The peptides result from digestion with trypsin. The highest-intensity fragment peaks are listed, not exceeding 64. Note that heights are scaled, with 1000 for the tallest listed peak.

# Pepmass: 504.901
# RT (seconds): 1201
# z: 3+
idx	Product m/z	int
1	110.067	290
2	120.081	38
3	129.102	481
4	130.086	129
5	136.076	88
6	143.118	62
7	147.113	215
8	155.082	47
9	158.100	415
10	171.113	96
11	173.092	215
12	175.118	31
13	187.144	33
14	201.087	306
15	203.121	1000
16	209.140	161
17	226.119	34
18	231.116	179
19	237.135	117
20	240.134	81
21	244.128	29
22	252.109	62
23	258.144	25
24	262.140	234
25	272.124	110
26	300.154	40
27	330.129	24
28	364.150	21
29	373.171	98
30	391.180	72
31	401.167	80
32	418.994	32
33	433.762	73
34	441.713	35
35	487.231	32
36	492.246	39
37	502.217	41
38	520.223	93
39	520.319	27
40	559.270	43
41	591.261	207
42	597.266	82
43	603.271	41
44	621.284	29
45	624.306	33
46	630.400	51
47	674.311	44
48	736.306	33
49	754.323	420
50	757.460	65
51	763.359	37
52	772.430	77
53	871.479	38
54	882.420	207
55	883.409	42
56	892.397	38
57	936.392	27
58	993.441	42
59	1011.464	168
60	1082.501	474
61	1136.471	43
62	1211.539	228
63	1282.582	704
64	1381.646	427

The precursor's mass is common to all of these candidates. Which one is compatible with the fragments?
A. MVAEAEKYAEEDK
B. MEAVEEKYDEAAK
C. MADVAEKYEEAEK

A; MVAEAEKYAEEDK.

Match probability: 99%
Peak labels: y1 147.113 | y2 262.140 | y3 391.180 | y4 520.223 | y5 591.261 | y6 754.323 | y7 882.420 | y7++ 441.713 | y8 1011.464 | y9 1082.501 | y10 1211.539 | y11 1282.582 | y12 1381.646 | b2 231.116 | y1-H2O 129.102 | y1-NH3 130.086 | y2-H2O 244.128 | y3-H2O 373.171 | y4-H2O 502.217 | y6-H2O 736.306 | y8-H2O 993.441 | y10-H2O++ 597.266 | a2 203.121 | internal-VA-CO 143.118 | internal-VA 171.113 | internal-AE-CO 173.092 | internal-AE 201.087 | internal-EK-H2O 240.134 | internal-EK 258.144 | internal-AEA 272.124 | internal-VAE 300.154 | internal-EAE 330.129 | internal-YAE 364.150 | internal-AEAE 401.167 | internal-AEKY 492.246 | Imm-Y 136.076